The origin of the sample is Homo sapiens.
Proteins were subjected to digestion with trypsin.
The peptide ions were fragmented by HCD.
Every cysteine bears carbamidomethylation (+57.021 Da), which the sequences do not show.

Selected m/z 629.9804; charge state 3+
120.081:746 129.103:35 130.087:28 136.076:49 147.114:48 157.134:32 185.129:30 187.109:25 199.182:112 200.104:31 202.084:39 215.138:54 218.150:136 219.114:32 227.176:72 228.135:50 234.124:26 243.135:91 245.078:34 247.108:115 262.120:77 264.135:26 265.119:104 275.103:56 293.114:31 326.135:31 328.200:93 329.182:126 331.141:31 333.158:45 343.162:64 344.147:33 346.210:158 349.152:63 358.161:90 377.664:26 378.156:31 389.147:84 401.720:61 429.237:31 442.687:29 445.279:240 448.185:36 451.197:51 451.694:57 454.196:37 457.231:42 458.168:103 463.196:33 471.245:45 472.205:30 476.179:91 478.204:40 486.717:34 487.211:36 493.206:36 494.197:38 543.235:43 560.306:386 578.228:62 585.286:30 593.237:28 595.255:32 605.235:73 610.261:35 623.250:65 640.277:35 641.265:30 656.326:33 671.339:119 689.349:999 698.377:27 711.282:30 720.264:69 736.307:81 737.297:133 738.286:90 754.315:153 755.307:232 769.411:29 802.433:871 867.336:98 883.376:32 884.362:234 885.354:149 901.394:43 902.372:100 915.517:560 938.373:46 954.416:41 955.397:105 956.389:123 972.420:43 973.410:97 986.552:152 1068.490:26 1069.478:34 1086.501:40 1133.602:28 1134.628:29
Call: QYNSFNFALLEDVQAK via the M+1 peak
Confidence: 0.85
Other possibilities: none found
Monoisotopic mass: 1885.9210 Da; Source protein: Serpin B4 (SERPINB4, P48594); Protein's organism: Homo sapiens; Measured neutral mass: 1886.919 Da (M+1 peak); Stretches of unproven order: Q1-S4
Assignments: 120.081 Imm-F, 129.103 y1-H2O, 130.087 y1-NH3, 136.076 Imm-Y, 147.114 y1, 157.134 int(AL-CO), 185.129 int(AL), 199.182 int(LL-CO), 200.104 int(QA), 202.084 int(NS), 215.138 int(LE-CO), 218.150 y2, 219.114 int(FA), 227.176 int(LL), 228.135 int(VQ), 234.124 int(FN-CO), 243.135 int(LE), 245.078 int(ED), 262.120 int(FN), 264.135 a2, 275.103 b2-NH3, 326.135 int(EDV-H2O), 328.200 y3-H2O, 329.182 y3-NH3, 331.141 int(NSF-H2O), 333.158 int(NFA), 343.162 int(DVQ), 344.147 int(EDV), 346.210 y3, 349.152 int(NSF), 358.161 int(LED), 389.147 b3-NH3, 401.720 y7^2, 445.279 y4, 457.231 int(LEDV), 463.196 int(NSFN), 471.245 int(LLED), 472.205 int(EDVQ), 476.179 b4-NH3, 493.206 b4, 560.306 y5, 623.250 b5-NH3, 640.277 b5, 671.339 y6-H2O, 689.349 y6, 736.307 b6-H2O, 737.297 b6-NH3, 754.315 b6, 802.433 y7, 883.376 b7-H2O, 884.362 b7-NH3, 901.394 b7, 915.517 y8, 954.416 b8-H2O, 955.397 b8-NH3, 972.420 b8, 986.552 y9, 1068.490 b9-NH3